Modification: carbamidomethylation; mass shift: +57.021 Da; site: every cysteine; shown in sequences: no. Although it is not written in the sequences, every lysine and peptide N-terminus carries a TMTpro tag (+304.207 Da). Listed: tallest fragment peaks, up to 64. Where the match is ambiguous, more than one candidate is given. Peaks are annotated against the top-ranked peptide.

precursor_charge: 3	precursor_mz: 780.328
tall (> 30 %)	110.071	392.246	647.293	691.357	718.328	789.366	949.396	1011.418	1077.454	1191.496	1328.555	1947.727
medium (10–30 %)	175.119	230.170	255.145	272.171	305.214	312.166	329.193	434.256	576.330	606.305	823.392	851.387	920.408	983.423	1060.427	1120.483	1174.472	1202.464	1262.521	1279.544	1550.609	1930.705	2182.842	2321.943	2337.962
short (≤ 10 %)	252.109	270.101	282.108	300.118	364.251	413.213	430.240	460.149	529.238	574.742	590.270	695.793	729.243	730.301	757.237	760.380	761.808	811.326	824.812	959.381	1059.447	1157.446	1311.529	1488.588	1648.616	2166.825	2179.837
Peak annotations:
  110.071 immonium H
  175.119 y1
  252.109 internal HN
  255.145 y2-NH3
  272.171 y2
  282.108 internal PSD-H2O
  300.118 internal PSD
  305.214 intact tag
  312.166 y3-NH3
  329.193 y3
  364.251 a1
  392.246 b1
  413.213 y4-NH3
  430.240 y4
  460.149 internal PSDC
  574.742 b7 2+
  576.330 b3
  590.270 y5
  647.293 y6
  691.357 b4
  695.793 b9 2+
  718.328 y7
  757.237 internal PSDCCH
  789.366 y8
  811.326 b11 2+
  823.392 a5
  824.812 y14 2+
  851.387 b5
  949.396 y9
  983.423 a6
  1011.418 b6
  1059.447 y10-H2O
  1060.427 y10-NH3
  1077.454 y10
  1174.472 y11-NH3
  1191.496 y11
  1262.521 b8
  1311.529 y12-NH3
  1328.555 y12
  1488.588 y13
  1550.609 b10
  1648.616 y14
  1930.705 y17-NH3
  1947.727 y17
Match: SPSDCCHNQCAAGCTGPR [near certain]
PTMs: only the fixed ones
Calculated monoisotopic mass: 2337.9632 Da
Cleavages seen: 16 of 17
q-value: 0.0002
From protein: Epidermal growth factor receptor (Egfr, Q01279)
Residues: 227-244

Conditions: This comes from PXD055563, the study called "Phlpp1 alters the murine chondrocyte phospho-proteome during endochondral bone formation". The material is from Mus musculus. Experimental condition: material: chondrocytes; extract: total protein (unenriched); fraction: 01. The peptides result from digestion with trypsin. The instrument used was Orbitrap Fusion Lumos.